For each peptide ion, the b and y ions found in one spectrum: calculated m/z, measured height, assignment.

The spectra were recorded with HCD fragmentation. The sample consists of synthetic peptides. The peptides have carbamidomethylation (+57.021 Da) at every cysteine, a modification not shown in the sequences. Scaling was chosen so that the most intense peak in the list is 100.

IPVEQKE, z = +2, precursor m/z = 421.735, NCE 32
	148.060, 15 "y1"
	211.144, 8 "b2"
	276.155, 27 "y2"
	365.193, 100 "y6^2"
	404.214, 18 "y3"
	439.255, 3 "b4"
	533.257, 31 "y4"
	632.325, 39 "y5"
	729.378, 45 "y6"

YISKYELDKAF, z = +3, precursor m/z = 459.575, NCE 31
	166.086, 43 "y1"
	183.113, 2 "y3^2"
	237.123, 29 "y2"
	277.155, 16 "b2"
	365.218, 25 "y3"
	480.245, 33 "y4"
	492.282, 8 "b4"
	507.269, 31 "y8^2"
	550.785, 100 "y9^2"
	593.329, 28 "y5"
	607.327, 31 "y10^2"
	722.372, 26 "y6"
	784.388, 3 "b6"
	885.435, 58 "y7"
	1013.530, 4 "y8"
	1100.562, 3 "y9"

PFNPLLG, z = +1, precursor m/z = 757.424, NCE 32
	189.123, 6 "y2"
	245.128, 40 "b2"
	359.171, 100 "b3"
	399.260, 48 "y4"
	456.224, 41 "b4"
	569.308, 26 "b5"
	682.392, 10 "b6"

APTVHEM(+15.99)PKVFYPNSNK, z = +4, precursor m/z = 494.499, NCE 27
	131.081, 1 "y2^2"
	147.113, 8 "y1"
	169.097, 12 "b2"
	261.156, 4 "y2"
	270.145, 3 "b3"
	280.145, 44 "y5^2"
	348.188, 16 "y3"
	361.677, 4 "y6^2"
	418.550, 2 "b11^3"
	462.231, 23 "y4"
	472.904, 7 "b12^3"
	504.253, 3 "b9^2"
	505.255, 3 "b13^3"
	506.272, 4 "b5"
	536.261, 17 "y13^3"
	543.269, 4 "b14^3"
	553.787, 4 "b10^2"
	559.283, 87 "y5"
	569.284, 11 "y14^3"
	602.966, 54 "y15^3"
	610.294, 2 "b16^3"
	627.321, 20 "b11^2"
	635.315, 100 "b6"
	708.853, 21 "b12^2"
	722.347, 8 "y6"
	735.358, 7 "y12^2"
	782.350, 5 "b7"
	803.888, 15 "y13^2"
	814.401, 4 "b14^2"
	869.415, 7 "y7"
	903.946, 2 "y15^2"
	968.484, 4 "y8"

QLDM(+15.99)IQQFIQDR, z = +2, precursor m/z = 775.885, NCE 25
	175.119, 15 "y1"
	242.150, 16 "b2"
	290.146, 22 "y2"
	357.177, 8 "b3"
	418.204, 66 "y3"
	504.212, 14 "b4"
	531.289, 38 "y4"
	597.800, 6 "y9^2"
	617.296, 15 "b5"
	655.314, 6 "y10^2"
	678.357, 53 "y5"
	711.856, 4 "y11^2"
	745.355, 10 "b6"
	806.416, 66 "y6"
	873.413, 5 "b7"
	934.474, 100 "y7"
	1020.482, 6 "b8"
	1047.558, 34 "y8"
	1133.566, 8 "b9"
	1194.594, 13 "y9"
	1261.625, 3 "b10"
	1309.620, 42 "y10"
	1422.705, 1 "y11"

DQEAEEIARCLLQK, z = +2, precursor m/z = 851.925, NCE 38
	147.113, 19 "y1"
	244.093, 100 "b2"
	275.171, 16 "y2"
	373.135, 51 "b3"
	388.255, 10 "y3"
	444.173, 15 "b4"
	501.340, 3 "y4"
	521.744, 4 "b9^2"
	565.821, 2 "y9^2"
	573.215, 8 "b5"
	601.759, 2 "b10^2"
	661.370, 5 "y5"
	665.861, 5 "y11^2"
	702.258, 6 "b6"
	730.382, 3 "y12^2"
	794.412, 3 "y13^2"
	815.342, 3 "b7"
	817.471, 11 "y6"
	888.508, 28 "y7"
	1001.592, 23 "y8"
	1042.480, 9 "b9"
	1130.635, 28 "y9"
	1202.511, 14 "b10"
	1259.678, 30 "y10"
	1315.595, 15 "b11"
	1330.715, 33 "y11"
	1428.679, 16 "b12"
	1459.757, 18 "y12"
	1556.737, 4 "b13"

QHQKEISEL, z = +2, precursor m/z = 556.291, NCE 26
	132.102, 30 "y1"
	261.145, 28 "y2"
	266.125, 37 "b2"
	348.177, 65 "y3"
	359.703, 6 "y6^2"
	382.706, 4 "b6^2"
	394.183, 15 "b3"
	426.222, 7 "b7^2"
	461.261, 15 "y4"
	490.743, 100 "b8^2"
	492.261, 50 "y8^2"
	522.278, 2 "b4"
	590.303, 7 "y5"
	651.321, 11 "b5"
	718.398, 46 "y6"
	764.405, 37 "b6"
	846.457, 76 "y7"
	851.437, 13 "b7"
	980.480, 11 "b8"
	983.516, 4 "y8"

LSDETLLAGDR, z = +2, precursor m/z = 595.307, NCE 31
	175.119, 42 "y1"
	201.123, 42 "b2"
	290.146, 6 "y2"
	316.150, 18 "b3"
	347.167, 43 "y3"
	418.204, 84 "y4"
	445.193, 9 "b4"
	531.289, 100 "y5"
	546.241, 12 "b5"
	644.373, 68 "y6"
	659.325, 9 "b6"
	745.420, 71 "y7"
	772.409, 2 "b7"
	874.463, 30 "y8"
	989.490, 73 "y9"
	1076.522, 59 "y10"

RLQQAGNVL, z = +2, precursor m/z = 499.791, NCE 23
	132.102, 14 "y1"
	231.170, 13 "y2"
	270.192, 2 "b2"
	299.177, 6 "b5^2"
	327.688, 5 "b6^2"
	384.709, 29 "b7^2"
	398.251, 10 "b3"
	402.235, 1 "y4"
	434.243, 96 "b8^2"
	526.310, 12 "b4"
	597.347, 16 "b5"
	601.330, 2 "y6"
	654.368, 11 "b6"
	768.411, 100 "b7"
	867.480, 35 "b8"

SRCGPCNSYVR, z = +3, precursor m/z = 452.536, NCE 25
	175.119, 15 "y1"
	219.129, 2 "y3^2"
	231.100, 8 "b4^2"
	244.140, 11 "b2"
	262.645, 4 "y4^2"
	274.187, 26 "y2"
	279.626, 41 "b5^2"
	319.666, 2 "y5^2"
	359.642, 36 "b6^2"
	404.171, 7 "b3"
	416.663, 9 "b7^2"
	437.251, 47 "y3"
	448.208, 18 "y7^2"
	460.179, 18 "b8^2"
	461.193, 81 "b4"
	476.719, 4 "y8^2"
	524.283, 72 "y4"
	541.711, 1 "b9^2"
	556.734, 5 "y9^2"
	558.245, 4 "b5"
	634.785, 3 "y10^2"
	638.326, 100 "y5"
	718.276, 17 "b6"
	798.356, 15 "y6"
	832.319, 6 "b7"
	895.409, 2 "y7"
	919.351, 2 "b8"

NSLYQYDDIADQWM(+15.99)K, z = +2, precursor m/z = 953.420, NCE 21
	147.113, 14 "y1"
	202.082, 19 "b2"
	294.148, 22 "y2"
	315.166, 100 "b3"
	478.230, 48 "b4"
	480.228, 33 "y3"
	606.288, 31 "b5"
	608.286, 25 "y4"
	714.809, 9 "y11^2"
	723.313, 44 "y5"
	769.352, 21 "b6"
	794.350, 68 "y6"
	796.340, 40 "y12^2"
	852.882, 37 "y13^2"
	884.378, 12 "b7"
	896.398, 9 "y14^2"
	907.434, 15 "y7"
	999.405, 10 "b8"
	1022.461, 23 "y8"
	1112.490, 18 "b9"
	1137.488, 52 "y9"
	1183.527, 13 "b10"
	1298.554, 10 "b11"
	1300.551, 77 "y10"
	1426.612, 10 "b12"
	1428.610, 57 "y11"
	1591.673, 53 "y12"
	1612.691, 5 "b13"
	1704.757, 4 "y13"
	1759.727, 4 "b14"

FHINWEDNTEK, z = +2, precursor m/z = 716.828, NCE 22
	147.113, 6 "y1"
	276.155, 3 "y2"
	285.135, 100 "b2"
	377.203, 2 "y3"
	398.219, 44 "b3"
	491.246, 11 "y4"
	512.262, 9 "b4"
	579.254, 1 "b9^2"
	606.273, 5 "y5"
	643.294, 36 "y10^2"
	698.341, 6 "b5"
	735.316, 9 "y6"
	827.383, 3 "b6"
	921.395, 8 "y7"
	942.410, 4 "b7"
	1035.438, 27 "y8"
	1148.522, 37 "y9"
	1157.501, 1 "b9"
	1286.544, 3 "b10"